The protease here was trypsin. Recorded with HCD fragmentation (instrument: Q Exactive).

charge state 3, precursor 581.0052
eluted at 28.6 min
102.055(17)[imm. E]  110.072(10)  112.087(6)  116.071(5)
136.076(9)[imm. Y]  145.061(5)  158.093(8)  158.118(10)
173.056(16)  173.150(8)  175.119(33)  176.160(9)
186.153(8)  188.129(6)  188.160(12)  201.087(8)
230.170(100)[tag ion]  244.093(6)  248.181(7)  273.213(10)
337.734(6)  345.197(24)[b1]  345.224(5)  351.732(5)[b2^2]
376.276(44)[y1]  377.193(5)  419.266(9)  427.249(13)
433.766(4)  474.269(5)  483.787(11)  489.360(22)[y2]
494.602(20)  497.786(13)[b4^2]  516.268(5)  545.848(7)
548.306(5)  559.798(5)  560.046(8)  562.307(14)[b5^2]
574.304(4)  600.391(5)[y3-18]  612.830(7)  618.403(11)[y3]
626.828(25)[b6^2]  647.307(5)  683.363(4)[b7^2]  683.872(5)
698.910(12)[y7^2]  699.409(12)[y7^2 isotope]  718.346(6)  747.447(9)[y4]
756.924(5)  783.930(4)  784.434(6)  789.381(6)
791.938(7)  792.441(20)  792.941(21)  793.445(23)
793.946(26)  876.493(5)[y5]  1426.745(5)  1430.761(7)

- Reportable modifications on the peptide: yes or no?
  Yes, it has a TMT 6/10/11-plex tag on the N-terminus, a TMT 6/10/11-plex tag on K2 and a TMT 6/10/11-plex tag on K8.

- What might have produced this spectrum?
  (tmt)-DK(tmt)YEEEIK(tmt) - high, 99%

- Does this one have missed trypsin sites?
  1 in total, after K2.

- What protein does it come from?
  Tropomyosin beta chain (Tpm2, P58774), residues 219 to 226 (other genes whose proteins hold it: 4).

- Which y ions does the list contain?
  y1, y2, y3, y4, y5 and y7.

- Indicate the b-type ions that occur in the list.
  b1, b2, b4, b5, b6 and b7.